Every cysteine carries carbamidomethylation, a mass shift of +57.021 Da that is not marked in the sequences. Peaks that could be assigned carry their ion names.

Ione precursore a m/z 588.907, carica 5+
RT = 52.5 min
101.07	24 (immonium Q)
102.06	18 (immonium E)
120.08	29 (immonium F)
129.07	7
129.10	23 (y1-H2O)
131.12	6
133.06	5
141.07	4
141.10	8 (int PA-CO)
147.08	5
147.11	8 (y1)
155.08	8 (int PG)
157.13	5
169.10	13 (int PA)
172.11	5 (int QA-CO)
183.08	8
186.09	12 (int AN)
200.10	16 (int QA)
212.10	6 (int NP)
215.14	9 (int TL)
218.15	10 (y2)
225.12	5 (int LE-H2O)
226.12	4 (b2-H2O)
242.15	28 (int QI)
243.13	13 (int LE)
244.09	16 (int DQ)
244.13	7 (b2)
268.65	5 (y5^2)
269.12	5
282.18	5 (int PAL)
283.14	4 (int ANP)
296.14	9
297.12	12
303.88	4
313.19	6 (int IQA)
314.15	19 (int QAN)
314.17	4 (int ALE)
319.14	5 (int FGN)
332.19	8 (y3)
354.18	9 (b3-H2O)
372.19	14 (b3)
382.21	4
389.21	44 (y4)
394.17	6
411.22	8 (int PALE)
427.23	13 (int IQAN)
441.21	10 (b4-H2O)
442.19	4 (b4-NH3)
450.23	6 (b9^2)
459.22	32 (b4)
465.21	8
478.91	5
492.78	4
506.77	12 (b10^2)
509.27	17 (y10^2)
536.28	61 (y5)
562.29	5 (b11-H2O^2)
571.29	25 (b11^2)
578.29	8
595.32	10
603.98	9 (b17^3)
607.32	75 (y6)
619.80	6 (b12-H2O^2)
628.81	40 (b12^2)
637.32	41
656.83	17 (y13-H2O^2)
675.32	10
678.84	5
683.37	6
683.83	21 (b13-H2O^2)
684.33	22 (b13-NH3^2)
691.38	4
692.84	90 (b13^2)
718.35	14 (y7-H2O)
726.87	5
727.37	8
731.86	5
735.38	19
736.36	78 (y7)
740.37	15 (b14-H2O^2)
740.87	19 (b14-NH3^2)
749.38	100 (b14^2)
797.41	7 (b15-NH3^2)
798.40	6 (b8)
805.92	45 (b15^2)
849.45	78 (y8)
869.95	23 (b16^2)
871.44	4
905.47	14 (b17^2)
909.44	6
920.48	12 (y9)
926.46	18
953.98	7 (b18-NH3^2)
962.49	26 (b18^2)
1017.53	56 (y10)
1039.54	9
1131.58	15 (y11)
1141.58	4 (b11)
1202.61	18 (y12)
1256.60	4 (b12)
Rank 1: KDQSPGKGTLEDQIIQANPALEAFGNAK (0.99)
Elemental formula: C127H206N36O44
Theoretical neutral mass: 2939.4989 Da
Matched intensity: 85%
Bonds covered: 23 of 27
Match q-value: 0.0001
Protein: Myosin-7 (MYH7, P12883)
Position in protein: 207-234
Organism: Homo sapiens
Neutral mass: 2939.499 Da
Order not fixed by the main ion series: K1-D2, P5-G8

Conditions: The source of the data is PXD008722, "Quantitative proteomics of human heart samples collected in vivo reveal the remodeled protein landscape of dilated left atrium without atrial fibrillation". The material is from Homo sapiens. Conditions of this sample: material: right atrium biopsy; clinical group: mitral valve regurgitation; fraction: 10. Digestion protease: trypsin. Fragmentation: HCD; instrument: Q Exactive.